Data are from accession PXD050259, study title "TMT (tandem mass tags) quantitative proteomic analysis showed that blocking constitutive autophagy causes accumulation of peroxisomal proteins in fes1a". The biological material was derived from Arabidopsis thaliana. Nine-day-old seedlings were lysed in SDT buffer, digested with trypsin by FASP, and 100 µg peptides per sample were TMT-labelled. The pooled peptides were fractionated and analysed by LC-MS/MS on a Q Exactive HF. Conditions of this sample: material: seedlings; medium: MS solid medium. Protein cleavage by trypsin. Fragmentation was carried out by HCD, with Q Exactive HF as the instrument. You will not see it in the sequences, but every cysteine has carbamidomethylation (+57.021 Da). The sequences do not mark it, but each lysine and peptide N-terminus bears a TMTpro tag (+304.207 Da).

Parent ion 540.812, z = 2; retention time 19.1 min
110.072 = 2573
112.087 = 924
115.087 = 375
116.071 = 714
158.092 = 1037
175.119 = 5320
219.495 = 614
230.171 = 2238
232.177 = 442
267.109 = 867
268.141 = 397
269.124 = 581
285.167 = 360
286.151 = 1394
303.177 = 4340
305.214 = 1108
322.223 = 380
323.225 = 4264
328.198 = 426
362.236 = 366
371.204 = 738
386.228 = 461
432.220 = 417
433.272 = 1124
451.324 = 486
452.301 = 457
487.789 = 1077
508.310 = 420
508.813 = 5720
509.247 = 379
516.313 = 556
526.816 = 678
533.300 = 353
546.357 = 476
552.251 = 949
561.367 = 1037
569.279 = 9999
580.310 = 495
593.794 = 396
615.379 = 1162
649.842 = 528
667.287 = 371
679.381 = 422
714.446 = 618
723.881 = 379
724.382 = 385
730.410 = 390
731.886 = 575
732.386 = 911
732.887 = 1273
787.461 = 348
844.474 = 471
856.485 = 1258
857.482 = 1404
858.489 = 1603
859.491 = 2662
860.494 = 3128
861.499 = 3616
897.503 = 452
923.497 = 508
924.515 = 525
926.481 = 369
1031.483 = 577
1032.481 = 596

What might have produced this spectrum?
AGM[+15.9949]VVQR 98%

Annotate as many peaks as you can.
imm R-NH3 112.087
y1-NH3 158.092
y1 175.119
y2-H2O 285.167
y2-NH3 286.151
y2 303.177
intact tag 305.214
b2 433.272
precursor-CH4SO++ 508.813
b3-CH4SO 516.313
b3 580.310
b4-CH4SO 615.379
b4 679.381
b5-CH4SO 714.446

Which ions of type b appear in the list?
b2, b3 and b4.

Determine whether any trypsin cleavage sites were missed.
Missed cleavages: none.

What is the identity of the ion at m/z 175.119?
That's y1 at m/z 175.119, in other words the last residue (R), charge 1+.

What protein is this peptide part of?
Mitochondrial outer membrane protein porin 4 (VDAC4, Q9FKM2), residues 235 to 241.